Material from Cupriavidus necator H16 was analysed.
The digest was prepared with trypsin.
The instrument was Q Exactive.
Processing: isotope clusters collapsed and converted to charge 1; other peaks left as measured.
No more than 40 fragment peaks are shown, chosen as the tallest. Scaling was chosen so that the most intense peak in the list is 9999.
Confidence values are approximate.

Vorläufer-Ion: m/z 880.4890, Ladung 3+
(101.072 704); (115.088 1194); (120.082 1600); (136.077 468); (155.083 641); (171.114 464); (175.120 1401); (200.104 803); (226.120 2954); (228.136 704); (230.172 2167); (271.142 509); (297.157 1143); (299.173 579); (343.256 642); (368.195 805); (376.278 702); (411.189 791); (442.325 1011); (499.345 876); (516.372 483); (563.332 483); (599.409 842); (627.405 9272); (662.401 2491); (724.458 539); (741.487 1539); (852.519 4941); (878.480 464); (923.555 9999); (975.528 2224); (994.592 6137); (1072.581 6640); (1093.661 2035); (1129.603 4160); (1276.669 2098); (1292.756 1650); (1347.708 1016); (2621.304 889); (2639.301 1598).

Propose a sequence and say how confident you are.
(+229.16)-LVGQPQAAVQAAFGPPTDVFQLR
Match confidence: 99%

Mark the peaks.
- 101.072: imm. Q
- 120.082: imm. F
- 155.083: internal GP
- 171.114: internal AV
- 175.120: y(1)+
- 200.104: internal QA
- 226.120: internal QP
- 228.136: internal VQ
- 230.172: cleaved tag
- 271.142: internal QAA
- 297.157: internal PQA
- 299.173: internal AVQ
- 343.256: b(1)+
- 368.195: internal PQAA
- 411.189: internal PPTD
- 442.325: b(2)+
- 499.345: b(3)+
- 563.332: y(4)+
- 599.409: a(4)+
- 627.405: b(4)+
- 662.401: y(5)+
- 724.458: b(5)+
- 852.519: b(6)+
- 878.480: y(7)+
- 923.555: b(7)+
- 975.528: y(8)+
- 994.592: b(8)+
- 1072.581: y(9)+
- 1093.661: b(9)+
- 1129.603: y(10)+
- 1276.669: y(11)+
- 1292.756: b(11)+
- 1347.708: y(12)+

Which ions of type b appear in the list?
b1, b2, b3, b4, b5, b6, b7, b8, b9 and b11.

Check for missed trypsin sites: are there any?
None present.

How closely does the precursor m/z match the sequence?
By calculation the m/z is 880.4884, which means an error of +0.7 ppm.

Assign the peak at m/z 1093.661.
The ion b(9)+ accounts for m/z 1093.661: the first 9 residues (LVGQPQAAV), charge 1+.